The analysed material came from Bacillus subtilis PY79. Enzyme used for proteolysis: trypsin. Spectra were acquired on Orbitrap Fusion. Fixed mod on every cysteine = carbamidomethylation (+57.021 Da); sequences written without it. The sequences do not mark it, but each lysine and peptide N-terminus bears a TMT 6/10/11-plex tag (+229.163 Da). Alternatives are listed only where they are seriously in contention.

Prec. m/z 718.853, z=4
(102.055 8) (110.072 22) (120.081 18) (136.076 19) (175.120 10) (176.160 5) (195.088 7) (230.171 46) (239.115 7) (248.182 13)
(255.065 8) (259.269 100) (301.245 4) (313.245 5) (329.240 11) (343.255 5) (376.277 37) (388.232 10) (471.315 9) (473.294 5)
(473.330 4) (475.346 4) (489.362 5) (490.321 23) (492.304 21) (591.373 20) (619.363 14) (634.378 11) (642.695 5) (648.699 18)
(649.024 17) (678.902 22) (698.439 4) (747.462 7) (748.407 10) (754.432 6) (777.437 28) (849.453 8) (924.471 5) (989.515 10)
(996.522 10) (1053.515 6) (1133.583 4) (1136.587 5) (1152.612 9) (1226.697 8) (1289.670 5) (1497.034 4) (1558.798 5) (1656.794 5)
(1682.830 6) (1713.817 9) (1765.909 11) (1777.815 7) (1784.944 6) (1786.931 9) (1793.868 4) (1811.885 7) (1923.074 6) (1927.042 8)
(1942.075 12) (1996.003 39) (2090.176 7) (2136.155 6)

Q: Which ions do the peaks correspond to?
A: imm(E) = 102.055, imm(H) = 110.072, imm(F) = 120.081, imm(Y) = 136.076, cleaved tag = 230.171, a1 = 301.245, b1 = 329.240, y1 = 376.277, y2-NH3 = 473.294, y2 = 490.321, b2 = 492.304, b3 = 591.373, y3 = 619.363, y4 = 748.407, b5 = 777.437, y5 = 849.453, b6 = 924.471, b7-CH4SO = 989.515, y6 = 996.522, b7 = 1053.515, b8-CH4SO = 1136.587, y8 = 1152.612, y9 = 1289.670, b12-CH4SO = 1656.794, b13-CH4SO = 1713.817, b13 = 1777.815

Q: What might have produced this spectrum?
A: VYVEGM(ox)EFYGYHGVFTEENK (confident, 99%)

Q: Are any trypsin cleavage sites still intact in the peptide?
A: Missed sites: 0.